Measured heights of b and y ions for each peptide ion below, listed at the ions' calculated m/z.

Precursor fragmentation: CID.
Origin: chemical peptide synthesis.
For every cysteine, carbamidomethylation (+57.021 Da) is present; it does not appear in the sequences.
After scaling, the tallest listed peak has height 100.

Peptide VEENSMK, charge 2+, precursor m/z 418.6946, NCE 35
147.113 = 4 "y(1)"
229.118 = 35 "b(2)"
240.118 = 1 "y(4)(2+)"
278.153 = 1 "y(2)"
358.161 = 2 "b(3)"
365.185 = 2 "y(3)"
369.160 = 2 "y(6)(2+)"
472.204 = 1 "b(4)"
479.228 = 8 "y(4)"
559.236 = 2 "b(5)"
608.271 = 100 "y(5)"
690.276 = 5 "b(6)"
737.313 = 27 "y(6)"

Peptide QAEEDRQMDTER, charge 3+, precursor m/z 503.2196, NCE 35
175.119 = 10 "y(1)"
200.103 = 4 "b(2)"
203.108 = 1 "y(3)(2+)"
260.622 = 3 "y(4)(2+)"
304.162 = 5 "y(2)"
326.142 = 7 "y(5)(2+)"
329.146 = 2 "b(3)"
365.162 = 4 "b(6)(2+)"
390.171 = 7 "y(6)(2+)"
405.209 = 45 "y(3)"
429.191 = 4 "b(7)(2+)"
458.188 = 6 "b(4)"
468.222 = 42 "y(7)(2+)"
494.711 = 16 "b(8)(2+)"
520.236 = 99 "y(4)"
525.735 = 100 "y(8)(2+)"
552.225 = 7 "b(9)(2+)"
573.215 = 3 "b(5)"
590.257 = 78 "y(9)(2+)"
602.749 = 2 "b(10)(2+)"
651.277 = 36 "y(5)"
654.778 = 70 "y(10)(2+)"
667.270 = 3 "b(11)(2+)"
690.296 = 16 "y(11)(2+)"
729.316 = 8 "b(6)"
779.335 = 5 "y(6)"
988.415 = 1 "b(8)"

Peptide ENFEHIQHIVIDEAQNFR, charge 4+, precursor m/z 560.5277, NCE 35
175.119 = 3 "y(1)"
218.619 = 1 "y(3)(2+)"
244.093 = 1 "b(2)"
282.648 = 12 "y(4)(2+)"
318.167 = 9 "y(5)(2+)"
322.187 = 10 "y(2)"
329.135 = 1 "b(5)(2+)"
382.688 = 1 "y(6)(2+)"
383.521 = 2 "b(9)(3+)"
391.161 = 1 "b(3)"
416.544 = 2 "b(10)(3+)"
436.230 = 44 "y(3)"
440.201 = 3 "y(7)(2+)"
447.902 = 3 "y(11)(3+)"
454.238 = 2 "b(11)(3+)"
492.581 = 3 "b(12)(3+)"
518.236 = 3 "b(8)(2+)"
520.204 = 2 "b(4)"
528.283 = 5 "y(13)(3+)"
535.595 = 23 "b(13)(3+)"
546.278 = 17 "y(9)(2+)"
564.289 = 2 "y(4)"
573.969 = 1 "y(14)(3+)"
574.778 = 3 "b(9)(2+)"
601.960 = 23 "b(15)(3+)"
602.820 = 4 "y(10)(2+)"
616.983 = 1 "y(15)(3+)"
624.312 = 9 "b(10)(2+)"
635.326 = 13 "y(5)"
639.974 = 8 "b(16)(3+)"
657.263 = 1 "b(5)"
666.006 = 1 "y(16)(3+)"
680.854 = 5 "b(11)(2+)"
735.378 = 1 "y(12)(2+)"
738.367 = 11 "b(12)(2+)"
764.369 = 1 "y(6)"
770.347 = 1 "b(6)"
802.889 = 100 "b(13)(2+)"
838.407 = 28 "b(14)(2+)"
860.450 = 1 "y(14)(2+)"
879.396 = 1 "y(7)"
898.405 = 1 "b(7)"
902.437 = 4 "b(15)(2+)"
959.458 = 1 "b(16)(2+)"
992.480 = 1 "y(8)"
998.505 = 1 "y(16)(2+)"
1035.464 = 1 "b(8)"
1055.527 = 1 "y(17)(2+)"
1148.548 = 1 "b(9)"
1247.617 = 1 "b(10)"
1360.701 = 1 "b(11)"

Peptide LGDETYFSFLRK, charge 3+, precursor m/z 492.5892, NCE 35
147.113 = 1 "y(1)"
171.113 = 2 "b(2)"
282.187 = 1 "y(4)(2+)"
286.140 = 1 "b(3)"
303.214 = 1 "y(2)"
325.703 = 1 "y(5)(2+)"
399.237 = 1 "y(6)(2+)"
415.182 = 1 "b(4)"
416.298 = 1 "y(3)"
480.769 = 2 "y(7)(2+)"
516.230 = 1 "b(5)"
531.293 = 5 "y(8)(2+)"
563.366 = 1 "y(4)"
595.814 = 8 "y(9)(2+)"
650.398 = 1 "y(5)"
653.327 = 49 "y(10)(2+)"
665.327 = 1 "b(11)(2+)"
679.293 = 1 "b(6)"
681.838 = 100 "y(11)(2+)"
797.467 = 1 "y(6)"
826.362 = 1 "b(7)"
913.394 = 1 "b(8)"
960.530 = 1 "y(7)"
1060.462 = 1 "b(9)"
1061.578 = 1 "y(8)"

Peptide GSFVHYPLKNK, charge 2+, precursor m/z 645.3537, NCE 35
261.156 = 14 "y(2)"
264.632 = 1 "b(5)(2+)"
292.129 = 9 "b(3)"
300.197 = 7 "y(5)(2+)"
346.164 = 2 "b(6)(2+)"
389.251 = 5 "y(3)"
391.198 = 6 "b(4)"
394.690 = 1 "b(7)(2+)"
450.259 = 20 "y(7)(2+)"
451.232 = 2 "b(8)(2+)"
499.793 = 14 "y(8)(2+)"
502.335 = 16 "y(4)"
515.279 = 5 "b(9)(2+)"
528.257 = 33 "b(5)"
572.301 = 29 "b(10)(2+)"
573.327 = 21 "y(9)(2+)"
599.388 = 60 "y(5)"
616.843 = 100 "y(10)(2+)"
691.320 = 59 "b(6)"
762.451 = 54 "y(6)"
788.373 = 5 "b(7)"
899.510 = 50 "y(7)"
901.457 = 19 "b(8)"
998.578 = 8 "y(8)"
1029.552 = 33 "b(9)"
1143.595 = 9 "b(10)"
1145.647 = 1 "y(9)"
1232.679 = 1 "y(10)"

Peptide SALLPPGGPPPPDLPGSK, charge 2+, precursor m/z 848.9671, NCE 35
272.160 = 1 "b(3)"
291.166 = 1 "y(3)"
385.245 = 2 "b(4)"
388.219 = 1 "y(4)"
454.248 = 1 "y(9)(2+)"
482.297 = 1 "b(5)"
501.303 = 2 "y(5)"
502.774 = 1 "y(10)(2+)"
531.285 = 1 "y(11)(2+)"
559.796 = 1 "y(12)(2+)"
579.350 = 1 "b(6)"
608.322 = 1 "y(13)(2+)"
616.330 = 1 "y(6)"
636.372 = 1 "b(7)"
656.848 = 100 "y(14)(2+)"
693.393 = 5 "b(8)"
713.383 = 5 "y(7)"
713.390 = 5 "y(15)(2+)"
769.932 = 1 "y(16)(2+)"
790.446 = 1 "b(9)"
805.451 = 1 "y(17)(2+)"
810.436 = 1 "y(8)"
887.499 = 1 "b(10)"
907.488 = 1 "y(9)"
984.551 = 1 "b(11)"
1004.541 = 6 "y(10)"
1061.563 = 1 "y(11)"
1081.604 = 1 "b(12)"
1118.584 = 1 "y(12)"
1196.631 = 1 "b(13)"
1215.637 = 2 "y(13)"
1309.715 = 2 "b(14)"
1312.690 = 16 "y(14)"
1406.768 = 1 "b(15)"
1425.774 = 1 "y(15)"
1463.789 = 1 "b(16)"
1550.821 = 1 "b(17)"

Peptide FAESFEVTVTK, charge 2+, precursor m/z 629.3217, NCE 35
219.113 = 31 "b(2)"
248.160 = 10 "y(2)"
274.176 = 1 "y(5)(2+)"
347.229 = 13 "y(3)"
348.155 = 19 "b(3)"
412.232 = 1 "y(7)(2+)"
435.187 = 19 "b(4)"
448.277 = 53 "y(4)"
520.269 = 9 "y(9)(2+)"
547.345 = 28 "y(5)"
555.787 = 3 "y(10)(2+)"
582.256 = 14 "b(5)"
676.388 = 57 "y(6)"
711.298 = 9 "b(6)"
810.367 = 17 "b(7)"
823.456 = 52 "y(7)"
910.488 = 86 "y(8)"
911.415 = 27 "b(8)"
1010.483 = 5 "b(9)"
1039.531 = 100 "y(9)"
1110.568 = 11 "y(10)"
1111.531 = 7 "b(10)"